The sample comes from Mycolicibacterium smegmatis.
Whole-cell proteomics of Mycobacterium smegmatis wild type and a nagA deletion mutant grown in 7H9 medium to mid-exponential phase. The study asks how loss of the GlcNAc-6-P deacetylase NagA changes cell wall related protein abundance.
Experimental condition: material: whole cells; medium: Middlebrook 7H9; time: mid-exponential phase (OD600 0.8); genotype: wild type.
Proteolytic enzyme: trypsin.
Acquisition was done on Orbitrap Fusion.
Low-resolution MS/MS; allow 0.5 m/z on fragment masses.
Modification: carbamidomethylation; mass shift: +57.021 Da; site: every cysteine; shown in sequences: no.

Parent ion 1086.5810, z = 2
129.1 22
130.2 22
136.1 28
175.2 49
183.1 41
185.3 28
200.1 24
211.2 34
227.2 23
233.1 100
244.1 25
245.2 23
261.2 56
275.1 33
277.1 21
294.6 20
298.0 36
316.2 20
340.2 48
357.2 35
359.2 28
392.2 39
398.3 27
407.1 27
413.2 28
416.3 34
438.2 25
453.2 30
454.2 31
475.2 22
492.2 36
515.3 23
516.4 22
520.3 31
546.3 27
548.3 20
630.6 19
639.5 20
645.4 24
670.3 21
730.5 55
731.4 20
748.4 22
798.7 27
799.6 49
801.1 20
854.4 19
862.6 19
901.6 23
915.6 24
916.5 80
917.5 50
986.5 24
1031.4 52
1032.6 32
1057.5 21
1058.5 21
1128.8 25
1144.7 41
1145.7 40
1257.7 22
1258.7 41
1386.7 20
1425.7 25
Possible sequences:
1) FLADEPIELLDGEGSAVIKR, probability 0.99
Mass error: +0.0 ppm | Matched intensity: 38%
Ion assignments: 175.2: y1+, 233.1: a2+, 244.1: b2-NH3+, 261.2: b2+, 398.3: y3-H2O+, 416.3: y3+, 515.3: y4+, 548.3: a5+, 645.4: a6+, 730.5: y7+, 731.4: y7+ isotope, 915.6: b8+, 916.5: y9+, 917.5: y9+ isotope, 1031.4: y10+, 1032.6: y10+ isotope, 1144.7: y11+, 1257.7: y12+, 1386.7: y13+